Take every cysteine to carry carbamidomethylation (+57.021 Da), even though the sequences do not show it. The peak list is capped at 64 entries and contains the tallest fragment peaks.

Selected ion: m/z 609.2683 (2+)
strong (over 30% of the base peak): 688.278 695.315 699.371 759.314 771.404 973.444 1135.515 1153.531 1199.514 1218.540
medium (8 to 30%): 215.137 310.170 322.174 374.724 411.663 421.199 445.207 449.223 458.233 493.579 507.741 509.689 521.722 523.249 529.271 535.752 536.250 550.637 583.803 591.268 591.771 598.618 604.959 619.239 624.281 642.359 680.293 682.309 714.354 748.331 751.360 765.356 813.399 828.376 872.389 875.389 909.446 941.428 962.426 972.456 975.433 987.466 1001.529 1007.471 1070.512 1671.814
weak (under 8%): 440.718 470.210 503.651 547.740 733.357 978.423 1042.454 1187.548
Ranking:
#1 M[Oxidation]PTIAAM[Oxidation]CYK, low
#2 M[Oxidation]PTLAAM[Oxidation]CYK, low
Mass alone cannot separate the I and L versions.
Measured neutral mass: 1216.522 Da
Ions assigned (first sequence): 310.17 y2; 470.21 y3; 535.75 y9^2; 624.28 y5-CH4SO; 688.28 y5; 695.32 y6-CH4SO; 748.33 b7; 759.31 y6; 872.39 y7; 909.45 y8-CH4SO; 973.44 y8; 1070.51 y9

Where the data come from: Proteolytic enzyme: trypsin. Source instrument: timsTOF Pro.